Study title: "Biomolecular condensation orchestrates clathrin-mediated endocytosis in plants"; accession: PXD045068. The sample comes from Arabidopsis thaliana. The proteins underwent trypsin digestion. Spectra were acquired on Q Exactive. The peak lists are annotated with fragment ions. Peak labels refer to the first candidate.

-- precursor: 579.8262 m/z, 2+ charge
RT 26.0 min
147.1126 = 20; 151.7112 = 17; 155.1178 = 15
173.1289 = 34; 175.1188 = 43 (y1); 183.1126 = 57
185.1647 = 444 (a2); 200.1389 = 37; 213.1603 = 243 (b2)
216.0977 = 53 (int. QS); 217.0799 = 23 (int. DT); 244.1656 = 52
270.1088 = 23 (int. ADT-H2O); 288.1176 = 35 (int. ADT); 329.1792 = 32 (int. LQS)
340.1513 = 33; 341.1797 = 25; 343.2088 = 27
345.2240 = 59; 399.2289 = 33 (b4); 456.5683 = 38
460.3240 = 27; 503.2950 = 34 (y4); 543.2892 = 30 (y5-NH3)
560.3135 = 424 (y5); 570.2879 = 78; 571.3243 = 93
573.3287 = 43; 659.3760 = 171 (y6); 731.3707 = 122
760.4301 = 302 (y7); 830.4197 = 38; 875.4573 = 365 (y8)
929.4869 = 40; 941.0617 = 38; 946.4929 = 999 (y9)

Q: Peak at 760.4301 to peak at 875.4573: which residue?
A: Gap of 115.0272 observed, consistent with residue mass 115.0269 for aspartate (D).

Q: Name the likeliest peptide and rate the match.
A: VLADTVGLQSR [confident]

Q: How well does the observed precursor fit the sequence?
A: The calculated m/z is 579.8275, so the error is -2.2 ppm.

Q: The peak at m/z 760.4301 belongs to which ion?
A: That peak, m/z 760.4301, is y7: the last 7 residues (TVGLQSR), charge 1+.

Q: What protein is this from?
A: Uncharacterized protein F14P22.230 (F14P22.230, Q9M2F3), residues 196 to 206 (shared; other genes: 4).

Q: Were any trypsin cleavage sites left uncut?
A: Count: 0.